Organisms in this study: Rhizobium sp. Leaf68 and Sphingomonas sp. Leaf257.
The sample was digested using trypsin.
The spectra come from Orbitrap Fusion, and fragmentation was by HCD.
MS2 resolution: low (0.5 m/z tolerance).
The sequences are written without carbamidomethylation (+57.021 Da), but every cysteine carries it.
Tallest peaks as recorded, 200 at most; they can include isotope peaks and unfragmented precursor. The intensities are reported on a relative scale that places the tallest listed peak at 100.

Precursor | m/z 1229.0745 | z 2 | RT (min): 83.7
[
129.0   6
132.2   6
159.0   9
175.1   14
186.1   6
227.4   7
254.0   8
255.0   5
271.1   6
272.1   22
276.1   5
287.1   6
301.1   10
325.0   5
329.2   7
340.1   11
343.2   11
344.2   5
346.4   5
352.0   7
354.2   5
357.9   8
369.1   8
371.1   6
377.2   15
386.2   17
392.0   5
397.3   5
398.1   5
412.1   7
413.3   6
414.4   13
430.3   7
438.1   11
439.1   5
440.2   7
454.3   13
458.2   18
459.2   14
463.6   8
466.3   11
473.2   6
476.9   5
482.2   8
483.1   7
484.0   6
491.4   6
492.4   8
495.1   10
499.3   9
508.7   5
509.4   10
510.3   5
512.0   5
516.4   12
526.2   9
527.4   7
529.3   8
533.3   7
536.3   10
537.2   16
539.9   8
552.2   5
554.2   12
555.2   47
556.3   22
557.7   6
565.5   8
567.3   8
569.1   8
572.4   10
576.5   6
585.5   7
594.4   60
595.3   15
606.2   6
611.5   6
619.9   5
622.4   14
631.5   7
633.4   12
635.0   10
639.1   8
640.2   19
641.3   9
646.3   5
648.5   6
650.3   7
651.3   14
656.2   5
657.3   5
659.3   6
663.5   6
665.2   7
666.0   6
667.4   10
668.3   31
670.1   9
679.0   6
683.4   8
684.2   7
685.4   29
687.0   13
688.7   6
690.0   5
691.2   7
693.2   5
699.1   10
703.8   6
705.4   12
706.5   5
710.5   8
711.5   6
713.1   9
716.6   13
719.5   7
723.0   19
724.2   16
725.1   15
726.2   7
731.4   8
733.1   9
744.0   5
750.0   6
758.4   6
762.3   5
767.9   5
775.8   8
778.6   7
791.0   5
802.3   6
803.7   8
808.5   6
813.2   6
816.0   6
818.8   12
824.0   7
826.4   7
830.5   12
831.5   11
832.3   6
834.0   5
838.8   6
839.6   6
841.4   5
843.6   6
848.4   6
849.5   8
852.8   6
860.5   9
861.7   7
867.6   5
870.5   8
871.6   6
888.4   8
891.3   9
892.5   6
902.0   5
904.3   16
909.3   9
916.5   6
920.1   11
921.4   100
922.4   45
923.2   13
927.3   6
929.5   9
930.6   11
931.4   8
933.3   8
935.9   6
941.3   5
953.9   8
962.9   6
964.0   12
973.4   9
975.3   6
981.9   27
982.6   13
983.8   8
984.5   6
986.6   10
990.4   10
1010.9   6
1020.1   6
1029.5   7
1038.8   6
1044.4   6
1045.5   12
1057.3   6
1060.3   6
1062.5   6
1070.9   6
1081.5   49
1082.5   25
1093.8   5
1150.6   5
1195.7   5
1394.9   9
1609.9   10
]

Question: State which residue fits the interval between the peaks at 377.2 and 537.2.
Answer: Measured gap 160.0 versus residue mass 160.0: a match to cysteine (C) with carbamidomethylation.

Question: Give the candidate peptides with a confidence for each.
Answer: TGLADNLYGSASLLCPTEGCTTR (0.99)

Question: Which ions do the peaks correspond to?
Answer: b2 at 159.0, y1 at 175.1, b3 at 272.1, y2 at 276.1, b4 at 343.2, y3 at 377.2, b5-H2O at 440.2, b5 at 458.2, y4 at 537.2, b6-H2O at 554.2, b6-NH3 at 555.2, b6-NH3 isotope at 556.3, b6 at 572.4, y5 at 594.4, y5 isotope at 595.3, b7-NH3 at 668.3, b7 at 685.4, b8 at 848.4, b9-NH3 at 888.4, y8-NH3 at 904.3, y8 at 921.4, y8 isotope at 922.4, b11-H2O at 1045.5, y9 at 1081.5, y9 isotope at 1082.5, y15 at 1609.9

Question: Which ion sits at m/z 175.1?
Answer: m/z 175.1 is due to y1, that is, the last residue (R), charge 1+.

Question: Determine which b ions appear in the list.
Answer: b2, b3, b4, b5, b6, b7 and b8.

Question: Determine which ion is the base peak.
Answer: Identity of m/z 921.4: y8 - the last 8 residues (PTEGCTTR), charge 1+.

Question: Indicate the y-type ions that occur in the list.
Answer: y1, y2, y3, y4, y5, y8, y9 and y15.